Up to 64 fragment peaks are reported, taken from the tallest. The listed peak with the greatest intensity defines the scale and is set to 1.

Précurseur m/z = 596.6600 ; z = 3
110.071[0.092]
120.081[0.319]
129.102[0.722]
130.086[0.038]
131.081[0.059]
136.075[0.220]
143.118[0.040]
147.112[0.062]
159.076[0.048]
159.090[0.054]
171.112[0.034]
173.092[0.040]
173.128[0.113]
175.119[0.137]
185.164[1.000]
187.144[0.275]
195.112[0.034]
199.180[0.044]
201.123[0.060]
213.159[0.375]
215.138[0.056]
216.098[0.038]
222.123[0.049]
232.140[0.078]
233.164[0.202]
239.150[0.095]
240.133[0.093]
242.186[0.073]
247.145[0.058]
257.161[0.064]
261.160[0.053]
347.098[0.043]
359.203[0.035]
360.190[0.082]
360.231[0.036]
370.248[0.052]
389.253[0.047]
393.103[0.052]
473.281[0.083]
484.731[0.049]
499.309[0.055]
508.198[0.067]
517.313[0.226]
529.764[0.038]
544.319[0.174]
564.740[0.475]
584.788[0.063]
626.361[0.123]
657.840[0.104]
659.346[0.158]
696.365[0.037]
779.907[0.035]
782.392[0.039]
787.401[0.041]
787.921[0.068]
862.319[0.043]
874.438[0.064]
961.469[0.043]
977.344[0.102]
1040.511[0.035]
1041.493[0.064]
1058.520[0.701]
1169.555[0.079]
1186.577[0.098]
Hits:
1. IVFIKQPSSQDALQGR picked at isotope +1 (0.90)
Modifications: none
Chemical formula: C79H131N23O24
Matched intensity: 56%
Source protein: Inactive tyrosine-protein kinase 7 (PTK7, Q13308)
Taxon: Homo sapiens
Stretches of unproven order: I1-V2, L13-Q14
Ion assignments: 175.119 (y1), 232.140 (y2), 473.281 (y4), 544.319 (y5), 659.346 (y6), 787.401 (y7), 874.438 (y8), 961.469 (y9), 1058.520 (y10), 529.764 (y10++), 1186.577 (y11), 657.840 (y12++), 787.921 (y14++), 213.159 (b2), 360.231 (b3), 1040.511 (y10-H2O), 1041.493 (y10-NH3), 1169.555 (y11-NH3), 584.788 (y11-H2O++), 185.164 (a2), 216.098 (int(SQ)), 233.164 (int(FI-CO)), 242.186 (int(IK)), 247.145 (int(VF)), 257.161 (int(KQ)), 261.160 (int(FI)), 389.253 (int(FIK)), 517.313 (int(FIKQ)), 120.081 (Imm-F)

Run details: Sample species: Homo sapiens. Recorded for this sample: material: urine; clinical group: healthy; extract: protein fraction (ultrafiltration retentate, digested); fraction: fraction 6; method: LC-MS/MS, Q Exactive. The method of fragmentation was HCD.